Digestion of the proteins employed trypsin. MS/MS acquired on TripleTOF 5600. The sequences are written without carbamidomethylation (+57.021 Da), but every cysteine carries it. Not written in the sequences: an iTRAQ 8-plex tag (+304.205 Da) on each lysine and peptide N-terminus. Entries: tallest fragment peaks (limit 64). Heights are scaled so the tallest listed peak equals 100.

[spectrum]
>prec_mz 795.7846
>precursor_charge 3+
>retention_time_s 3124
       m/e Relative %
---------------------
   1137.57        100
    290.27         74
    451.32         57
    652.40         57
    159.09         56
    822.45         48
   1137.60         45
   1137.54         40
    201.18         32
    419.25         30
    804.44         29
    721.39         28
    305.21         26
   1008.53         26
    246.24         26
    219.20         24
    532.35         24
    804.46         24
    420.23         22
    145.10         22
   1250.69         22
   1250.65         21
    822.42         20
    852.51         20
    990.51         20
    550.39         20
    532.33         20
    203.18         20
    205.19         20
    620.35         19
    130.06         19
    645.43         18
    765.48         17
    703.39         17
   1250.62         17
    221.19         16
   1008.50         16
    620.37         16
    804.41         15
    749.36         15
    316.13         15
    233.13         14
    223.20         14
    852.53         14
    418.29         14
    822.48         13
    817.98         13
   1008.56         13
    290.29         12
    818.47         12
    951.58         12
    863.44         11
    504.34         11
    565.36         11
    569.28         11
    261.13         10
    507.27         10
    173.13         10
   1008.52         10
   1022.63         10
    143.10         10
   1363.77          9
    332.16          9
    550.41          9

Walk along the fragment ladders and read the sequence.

Neutral mass 2384.332 Da (precursor m/z 795.7846, 3+).

y series | from C-terminus | start H2O + H+ (19.018):
y1 451.32: +432.30 = K(+304.21)
y2 565.36: +114.04 = N
y3 652.40: +87.04 = S
y4 765.48: +113.08 = L/I
y5 852.51: +87.03 = S
y6 951.58: +99.07 = V
y7 1022.63: +71.05 = A
Gap from the last y ion to MH+: 1362.71 = a stretch that the mass alone does not identify

b ladder (N-terminus first), start = proton (1.007):
b1 420.23: +419.22 = D with the terminal +304.21
b2 507.27: +87.04 = S
b3 620.35: +113.08 = L/I
b4 721.39: +101.04 = T
b5 822.45: +101.06 = T
b6 1008.53: +186.08 = W
b7 1137.57: +129.04 = E
b8 1250.65: +113.08 = L/I

The complement of y 1022.63 lies 113.07 from b 1250.65: L/I

The match is DSITTWEILAVSLSNK (calculated mass 2384.341 Da). The ladders do not distinguish L from I.

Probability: 99%
Fragment assignments:
- immonium W, 159.09
- whole tag, 305.21
- internal WE, 316.13
- b_1, 420.23
- y_1, 451.32
- b_2, 507.27
- y_2, 565.36
- b_3, 620.35
- y_3, 652.40
- b_4-H2O, 703.39
- b_4, 721.39
- y_4, 765.48
- b_5-H2O, 804.44
- b_5, 822.45
- y_5, 852.51
- y_6, 951.58
- b_6-H2O, 990.51
- b_6, 1008.53
- y_7, 1022.63
- b_7, 1137.57
- b_8, 1250.65
- b_9, 1363.77